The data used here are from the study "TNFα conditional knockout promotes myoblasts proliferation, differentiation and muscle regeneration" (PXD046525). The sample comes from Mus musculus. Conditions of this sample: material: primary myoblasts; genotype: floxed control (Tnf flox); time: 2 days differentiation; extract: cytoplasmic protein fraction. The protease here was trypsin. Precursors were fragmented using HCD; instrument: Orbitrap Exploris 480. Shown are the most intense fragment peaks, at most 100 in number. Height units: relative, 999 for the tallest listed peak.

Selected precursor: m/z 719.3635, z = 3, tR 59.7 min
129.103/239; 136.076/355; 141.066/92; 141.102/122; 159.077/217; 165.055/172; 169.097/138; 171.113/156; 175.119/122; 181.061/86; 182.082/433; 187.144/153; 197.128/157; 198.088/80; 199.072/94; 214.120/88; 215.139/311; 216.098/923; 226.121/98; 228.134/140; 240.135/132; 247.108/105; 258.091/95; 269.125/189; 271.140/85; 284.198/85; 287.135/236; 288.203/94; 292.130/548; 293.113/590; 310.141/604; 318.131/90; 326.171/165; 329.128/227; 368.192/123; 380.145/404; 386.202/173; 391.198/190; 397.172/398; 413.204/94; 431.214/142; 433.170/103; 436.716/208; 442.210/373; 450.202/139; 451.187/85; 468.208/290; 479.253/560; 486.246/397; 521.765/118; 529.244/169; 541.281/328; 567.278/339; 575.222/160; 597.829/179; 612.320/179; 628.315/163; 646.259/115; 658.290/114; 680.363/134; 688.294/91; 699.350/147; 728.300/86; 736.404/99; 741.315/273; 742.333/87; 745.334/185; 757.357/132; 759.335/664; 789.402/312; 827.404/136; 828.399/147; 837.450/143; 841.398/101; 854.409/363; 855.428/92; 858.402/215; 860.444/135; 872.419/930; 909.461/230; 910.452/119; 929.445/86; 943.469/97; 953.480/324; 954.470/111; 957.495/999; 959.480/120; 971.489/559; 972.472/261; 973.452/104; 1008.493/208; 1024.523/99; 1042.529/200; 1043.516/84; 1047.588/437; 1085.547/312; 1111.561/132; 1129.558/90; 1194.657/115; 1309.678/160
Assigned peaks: y10 = 957.495; y10(2+) = 479.253; y8 = 789.402; y12 = 1085.547; b9 = 972.472; b8 = 858.402; b7 = 745.334; b5 = 575.222; y9 = 860.444; y1 = 175.119; b6 = 646.259; b8-NH3 = 841.398; b7-NH3 = 728.300
Proposed peptide: SNC(cam)NVAVINVGAPAAGMNAAVR
Match confidence: fairly high, 90%
PTMs: carbamidomethylation on C3
Formula: C88H150N30O29S2
Monoisotopic mass: 2155.0626 Da
Mass error: +2.8 ppm
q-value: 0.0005
Protein: ATP-dependent 6-phosphofructokinase, platelet type (Pfkp, Q9WUA3)
Stretches of unproven order: S1-V5, G11-A12, A15-V21